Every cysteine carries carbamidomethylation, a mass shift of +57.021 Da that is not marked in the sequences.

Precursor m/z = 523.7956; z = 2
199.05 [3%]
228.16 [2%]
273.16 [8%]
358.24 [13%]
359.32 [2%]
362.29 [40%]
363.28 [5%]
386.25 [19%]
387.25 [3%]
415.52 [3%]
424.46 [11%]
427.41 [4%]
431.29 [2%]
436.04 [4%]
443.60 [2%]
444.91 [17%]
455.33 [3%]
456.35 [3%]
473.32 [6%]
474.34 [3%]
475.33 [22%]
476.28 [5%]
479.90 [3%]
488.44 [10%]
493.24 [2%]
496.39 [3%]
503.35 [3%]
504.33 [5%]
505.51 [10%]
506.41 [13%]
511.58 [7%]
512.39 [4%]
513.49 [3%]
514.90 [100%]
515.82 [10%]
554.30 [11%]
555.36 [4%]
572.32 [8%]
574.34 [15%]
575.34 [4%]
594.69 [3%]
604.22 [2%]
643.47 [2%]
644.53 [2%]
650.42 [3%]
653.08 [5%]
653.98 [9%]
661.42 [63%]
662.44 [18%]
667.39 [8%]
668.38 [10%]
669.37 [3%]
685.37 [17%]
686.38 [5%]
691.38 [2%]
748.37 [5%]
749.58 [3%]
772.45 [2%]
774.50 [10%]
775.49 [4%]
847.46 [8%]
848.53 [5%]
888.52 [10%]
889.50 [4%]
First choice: ASNLSVISQK [0.99]
Modified residues: none | Chemical formula: C44H79N13O16 | Calculated mass: 1045.5768 Da | Mass error: -0.1 ppm | Bonds covered: 8 of 9 | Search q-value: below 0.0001 | Neutral mass: 1045.577 Da | Order not shown by the fragments: Q9-K10
Assignments:
199.05 [3%] = ?
228.16 [2%] = ?
273.16 [8%] = b3
358.24 [13%] = a4
359.32 [2%] = ?
362.29 [40%] = y3
363.28 [5%] = y3 iso1
386.25 [19%] = b4
387.25 [3%] = b4 iso1
415.52 [3%] = ?
424.46 [11%] = ?
427.41 [4%] = ?
431.29 [2%] = ?
436.04 [4%] = ?
443.60 [2%] = ?
444.91 [17%] = y8(2+)
455.33 [3%] = b5-H2O
456.35 [3%] = ?
473.32 [6%] = b5
474.34 [3%] = ?
475.33 [22%] = y4
476.28 [5%] = y4 iso1
479.90 [3%] = ?
488.44 [10%] = y9(2+)
493.24 [2%] = ?
496.39 [3%] = ?
503.35 [3%] = ?
504.33 [5%] = ?
505.51 [10%] = ?
506.41 [13%] = ?
511.58 [7%] = ?
512.39 [4%] = ?
513.49 [3%] = ?
514.90 [100%] = precursor-H2O(2+)
515.82 [10%] = ?
554.30 [11%] = b6-H2O
555.36 [4%] = ?
572.32 [8%] = b6
574.34 [15%] = y5
575.34 [4%] = y5 iso1
594.69 [3%] = ?
604.22 [2%] = ?
643.47 [2%] = y6-H2O
644.53 [2%] = ?
650.42 [3%] = ?
653.08 [5%] = ?
653.98 [9%] = ?
661.42 [63%] = y6
662.44 [18%] = y6 iso1
667.39 [8%] = b7-H2O
668.38 [10%] = b7-NH3
669.37 [3%] = b7-NH3 iso1
685.37 [17%] = b7
686.38 [5%] = b7 iso1
691.38 [2%] = ?
748.37 [5%] = ?
749.58 [3%] = ?
772.45 [2%] = b8
774.50 [10%] = y7
775.49 [4%] = y7 iso1
847.46 [8%] = ?
848.53 [5%] = ?
888.52 [10%] = y8
889.50 [4%] = y8 iso1

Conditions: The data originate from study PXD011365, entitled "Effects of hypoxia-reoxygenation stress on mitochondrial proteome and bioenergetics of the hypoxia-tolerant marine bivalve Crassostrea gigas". The sample analysed here came from Magallana gigas. Conditions of this sample: material: gill mitochondria; extract: phosphoprotein-enriched mitochondrial proteins. Protease used: trypsin. Low-resolution MS/MS; allow 0.5 m/z on fragment masses.